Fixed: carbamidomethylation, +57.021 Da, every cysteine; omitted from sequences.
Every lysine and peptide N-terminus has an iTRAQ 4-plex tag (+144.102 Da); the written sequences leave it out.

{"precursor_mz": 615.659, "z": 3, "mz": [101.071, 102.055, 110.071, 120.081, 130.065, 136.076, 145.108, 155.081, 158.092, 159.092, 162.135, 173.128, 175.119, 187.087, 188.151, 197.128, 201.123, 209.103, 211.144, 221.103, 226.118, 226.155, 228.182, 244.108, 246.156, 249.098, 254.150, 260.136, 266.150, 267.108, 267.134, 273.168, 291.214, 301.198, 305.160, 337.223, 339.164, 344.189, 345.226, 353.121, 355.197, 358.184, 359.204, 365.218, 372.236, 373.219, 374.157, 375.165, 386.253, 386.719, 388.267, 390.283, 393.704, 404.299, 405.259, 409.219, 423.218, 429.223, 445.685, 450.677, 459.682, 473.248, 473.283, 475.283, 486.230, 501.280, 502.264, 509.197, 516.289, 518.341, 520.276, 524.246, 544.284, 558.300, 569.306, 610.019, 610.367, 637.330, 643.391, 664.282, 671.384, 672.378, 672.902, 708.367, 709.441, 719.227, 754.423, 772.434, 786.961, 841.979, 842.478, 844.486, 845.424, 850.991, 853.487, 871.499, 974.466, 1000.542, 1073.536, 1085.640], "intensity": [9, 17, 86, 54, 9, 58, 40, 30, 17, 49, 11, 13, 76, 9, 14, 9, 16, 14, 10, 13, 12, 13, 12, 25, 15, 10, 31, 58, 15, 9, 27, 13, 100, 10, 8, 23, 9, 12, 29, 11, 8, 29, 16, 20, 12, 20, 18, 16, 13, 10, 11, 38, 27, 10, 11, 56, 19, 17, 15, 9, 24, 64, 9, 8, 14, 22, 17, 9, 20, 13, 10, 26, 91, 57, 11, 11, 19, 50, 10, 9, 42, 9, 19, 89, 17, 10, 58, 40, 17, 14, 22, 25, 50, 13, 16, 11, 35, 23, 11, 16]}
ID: DLQGLTVEHAIDSFR
Reliability: 99%
Matched intensity: 46%
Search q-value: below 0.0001
Neutral mass: 1843.955 Da
Peaks accounted for:
175.119,y1
409.219,y3
524.246,y4
637.330,y5
708.367,y6
845.424,y7
423.218,y7++
974.466,y8
1073.536,y9
260.136,b1
373.219,b2
501.280,b3
558.300,b4
671.384,b5
772.434,b6
871.499,b7
1000.542,b8
569.306,b9++
158.092,y1-NH3
305.160,y2-NH3
754.423,b6-H2O
853.487,b7-H2O
345.226,a2
473.283,a3
643.391,a5
173.128,TV-CO internal
201.123,TV internal
209.103,HA internal
249.098,EH-H2O internal
267.108,EH internal
101.071,Imm-Q
102.055,Imm-E
110.071,Imm-H
120.081,Imm-F
145.108,whole tag

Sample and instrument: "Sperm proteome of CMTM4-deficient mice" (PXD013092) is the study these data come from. In terms of species, the sample is from Mus musculus. The sample: material: sperm; itraq mix: Cmtm4 knockout and wild type. Proteins were cut into peptides with trypsin. Source instrument: Q Exactive.